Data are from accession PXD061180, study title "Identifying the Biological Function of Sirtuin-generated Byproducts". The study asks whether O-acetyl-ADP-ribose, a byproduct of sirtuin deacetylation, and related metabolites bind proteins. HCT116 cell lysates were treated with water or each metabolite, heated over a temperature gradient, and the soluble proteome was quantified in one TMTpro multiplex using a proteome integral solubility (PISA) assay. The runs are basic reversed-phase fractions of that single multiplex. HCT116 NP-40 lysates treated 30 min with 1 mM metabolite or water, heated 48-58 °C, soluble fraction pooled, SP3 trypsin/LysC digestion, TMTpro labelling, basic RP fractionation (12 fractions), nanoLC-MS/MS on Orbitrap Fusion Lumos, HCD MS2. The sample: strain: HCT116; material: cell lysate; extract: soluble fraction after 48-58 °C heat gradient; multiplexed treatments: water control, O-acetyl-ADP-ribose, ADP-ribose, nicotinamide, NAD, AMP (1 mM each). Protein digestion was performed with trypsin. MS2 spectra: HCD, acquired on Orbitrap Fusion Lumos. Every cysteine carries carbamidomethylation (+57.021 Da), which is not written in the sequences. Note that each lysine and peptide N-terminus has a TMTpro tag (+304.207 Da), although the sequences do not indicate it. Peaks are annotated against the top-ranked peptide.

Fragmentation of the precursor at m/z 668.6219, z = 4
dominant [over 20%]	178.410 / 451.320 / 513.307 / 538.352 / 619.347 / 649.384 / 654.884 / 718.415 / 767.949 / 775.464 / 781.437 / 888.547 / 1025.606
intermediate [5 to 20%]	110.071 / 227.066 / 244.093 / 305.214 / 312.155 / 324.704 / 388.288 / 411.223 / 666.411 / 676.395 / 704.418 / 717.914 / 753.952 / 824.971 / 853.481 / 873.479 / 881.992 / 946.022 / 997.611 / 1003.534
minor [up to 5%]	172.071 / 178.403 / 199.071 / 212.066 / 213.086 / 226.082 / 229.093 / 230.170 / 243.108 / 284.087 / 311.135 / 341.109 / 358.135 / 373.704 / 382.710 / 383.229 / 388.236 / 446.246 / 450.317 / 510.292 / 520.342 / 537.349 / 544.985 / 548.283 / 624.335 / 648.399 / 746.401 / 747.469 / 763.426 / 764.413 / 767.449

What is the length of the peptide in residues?
It contains 20 residues.

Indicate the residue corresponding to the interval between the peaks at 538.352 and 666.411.
The residue matching the gap of 128.059 is glutamine (Q), residue mass 128.059.

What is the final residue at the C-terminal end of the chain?
Lysine (K).

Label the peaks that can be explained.
451.320 is y1 +K; 538.352 is y2 +S; 666.411 is y3 +Q; 781.437 is y4 +D; 676.395 is b4; 775.464 is b5 +V; 888.547 is b6 +I; 1025.606 is b7 +H; 513.307 is b7^2; 619.347 is b9^2 +PD; 718.415 is b11^2 +VV; 767.949 is b12^2 +V; 824.971 is b13^2 +N; 853.481 is b14^2 +G; 881.992 is b15^2 +G; 946.022 is b16^2 +Q; 1003.534 is b17^2 +D; 520.342 is y2-18; 648.399 is y3-18; 649.384 is y3-17; 324.704 is y3-18^2; 763.426 is y4-18; 764.413 is y4-17; 382.710 is y4-17^2; 446.246 is y5-18^2; 873.479 is b15-17^2; 747.469 is a5; 997.611 is a7; 172.071 is internal GN; 213.086 is internal PD; 229.093 is internal NGG; 243.108 is internal GGQ; 244.093 is internal QD; 312.155 is internal PDV; 358.135 is internal GGQD; 411.223 is internal PDVV; 510.292 is internal PDVVV; 624.335 is internal PDVVVN; 110.071 is imm H; 305.214 is tag ion

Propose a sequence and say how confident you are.
1) SLGNVIHPDVVVNGGQDQSK 99%